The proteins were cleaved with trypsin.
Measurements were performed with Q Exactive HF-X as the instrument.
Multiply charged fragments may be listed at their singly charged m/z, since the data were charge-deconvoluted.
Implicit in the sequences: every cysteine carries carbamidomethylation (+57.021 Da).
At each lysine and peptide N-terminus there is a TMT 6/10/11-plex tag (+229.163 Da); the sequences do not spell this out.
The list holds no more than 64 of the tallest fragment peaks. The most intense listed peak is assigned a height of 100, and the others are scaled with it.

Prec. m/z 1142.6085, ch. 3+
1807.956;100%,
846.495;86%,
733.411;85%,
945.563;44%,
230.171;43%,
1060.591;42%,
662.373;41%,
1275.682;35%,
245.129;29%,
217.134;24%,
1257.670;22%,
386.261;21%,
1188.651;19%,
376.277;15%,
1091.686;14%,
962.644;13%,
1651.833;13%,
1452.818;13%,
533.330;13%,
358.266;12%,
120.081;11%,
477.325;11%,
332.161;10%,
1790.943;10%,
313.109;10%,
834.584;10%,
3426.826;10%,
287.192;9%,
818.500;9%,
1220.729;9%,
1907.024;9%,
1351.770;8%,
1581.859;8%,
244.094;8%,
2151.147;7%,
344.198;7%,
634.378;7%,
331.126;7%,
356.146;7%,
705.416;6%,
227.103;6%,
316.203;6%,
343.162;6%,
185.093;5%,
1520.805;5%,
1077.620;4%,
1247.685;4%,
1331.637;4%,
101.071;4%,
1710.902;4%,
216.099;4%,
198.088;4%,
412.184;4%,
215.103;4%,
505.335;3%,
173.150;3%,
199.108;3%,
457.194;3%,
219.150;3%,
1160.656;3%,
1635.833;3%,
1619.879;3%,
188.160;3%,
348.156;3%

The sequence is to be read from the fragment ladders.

Precursor neutral mass is 3424.804 Da (m/z 1142.6085, charge state 3+).

y series from the C-terminal end, starting value H2O + H+ (19.018):
y1 376.277: +357.259 = K(+229.16)
y2 477.325: +101.048 = T
y3 834.584: +357.259 = K(+229.16)
y4 962.644: +128.060 = Q
y5 1091.686: +129.042 = E
y6 1220.729: +129.043 = E
y7 1351.770: +131.041 = M
y8 1452.818: +101.048 = T
y9 1581.859: +129.041 = E
y10 1710.902: +129.043 = E
y11 1807.956: +97.054 = P
y12 1907.024: +99.068 = V
y14 2151.147: +244.123 = possibly F + P, or L/I + M (order not shown)
From: last y ion; to: whole peptide (MH+); difference: 1274.66 = a gap (residues unknown)

b ladder as read from the N-terminus, with a proton (1.007) as the base:
b1 287.192: +286.185 = G with the terminal +229.16
b2 386.261: +99.069 = V
b3 533.330: +147.069 = F
b4 662.373: +129.043 = E
b5 733.411: +71.038 = A
b6 846.495: +113.084 = L/I
b7 945.563: +99.068 = V
b8 1060.591: +115.028 = D
b9 1188.651: +128.060 = Q
b10 1275.682: +87.031 = S

Combined: GVFEALVDQS{244.123}VPEETMEEQKTK. These steps give only the mass of each gap. Any L could be I.

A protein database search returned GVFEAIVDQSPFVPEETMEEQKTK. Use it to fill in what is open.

244.123 Da is PF, whose residues add up to 244.121.
The peptide's calculated mass is 3424.804 Da.

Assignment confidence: 0.99
Assignments:
1807.956: y11
846.495: b6
733.411: b5
945.563: b7
230.171: intact tag
1060.591: b8
662.373: b4
1275.682: b10
245.129: internal PF
217.134: internal PF-CO
1257.670: b10-H2O
386.261: b2
1188.651: b9
376.277: y1
1091.686: y5
962.644: y4
1452.818: y8
533.330: b3
358.266: a2
120.081: immonium F
477.325: y2
332.161: internal SPF
1790.943: y11-NH3
834.584: y3
287.192: b1
818.500: a6
1220.729: y6
1907.024: y12
1351.770: y7
1581.859: y9
244.094: internal DQ
2151.147: y14
344.198: internal PFV
634.378: a4
331.126: internal DQS
356.146: internal PEE
705.416: a5
227.103: internal PE
343.162: internal VDQ
185.093: internal SP
1247.685: a10
101.071: immonium Q
1710.902: y10
216.099: internal QS
198.088: internal QS-H2O
215.103: internal VD
505.335: a3
199.108: internal PE-CO
457.194: internal PEET
1160.656: a9
348.156: internal FEA